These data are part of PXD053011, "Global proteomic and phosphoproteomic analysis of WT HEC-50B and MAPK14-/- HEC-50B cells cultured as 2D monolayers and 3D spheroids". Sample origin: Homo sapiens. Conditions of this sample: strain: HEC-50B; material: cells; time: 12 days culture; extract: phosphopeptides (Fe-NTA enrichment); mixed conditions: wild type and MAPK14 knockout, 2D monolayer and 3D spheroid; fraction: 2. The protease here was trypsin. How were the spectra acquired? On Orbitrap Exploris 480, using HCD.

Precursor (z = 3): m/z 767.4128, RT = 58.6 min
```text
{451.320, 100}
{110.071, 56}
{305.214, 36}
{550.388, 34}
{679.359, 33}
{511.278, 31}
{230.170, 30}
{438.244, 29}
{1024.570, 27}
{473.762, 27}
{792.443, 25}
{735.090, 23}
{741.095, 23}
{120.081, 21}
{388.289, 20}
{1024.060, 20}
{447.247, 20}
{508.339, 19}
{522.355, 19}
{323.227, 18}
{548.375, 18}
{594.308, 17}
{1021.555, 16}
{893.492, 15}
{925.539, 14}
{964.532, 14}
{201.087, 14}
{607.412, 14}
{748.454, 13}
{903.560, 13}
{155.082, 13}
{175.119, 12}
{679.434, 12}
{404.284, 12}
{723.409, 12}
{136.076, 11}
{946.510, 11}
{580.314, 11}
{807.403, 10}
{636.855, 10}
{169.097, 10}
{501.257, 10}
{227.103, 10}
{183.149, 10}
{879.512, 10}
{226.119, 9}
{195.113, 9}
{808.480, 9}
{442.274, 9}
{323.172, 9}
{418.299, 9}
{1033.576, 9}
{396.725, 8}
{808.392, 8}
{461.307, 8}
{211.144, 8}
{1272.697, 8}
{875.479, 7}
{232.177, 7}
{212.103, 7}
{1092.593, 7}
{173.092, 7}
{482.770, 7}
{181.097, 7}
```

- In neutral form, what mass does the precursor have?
  Using (m/z − 1.00728) × 3, the mass is 2299.217 Da.

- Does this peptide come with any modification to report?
  Modified: yes (a TMTpro tag on the N-terminus and a TMTpro tag on K17).

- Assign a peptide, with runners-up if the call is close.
  [+304.2071]-SASELTAGAEAEAEEVK[+304.2071]
How sure: firm, 99%
Not ruled out: none in contention

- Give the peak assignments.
  y1 +K[+304.2071] (451.320), y2 +V (550.388), y3 +E (679.434), y4 +E (808.480), y5 +A (879.512), b4 (679.359), b5 +L (792.443), b6 +T (893.492), b7 +A (964.532), b8 +G (1021.555), b9 +A (1092.593), b6-H2O (875.479), b7-H2O (946.510), whole tag (305.214)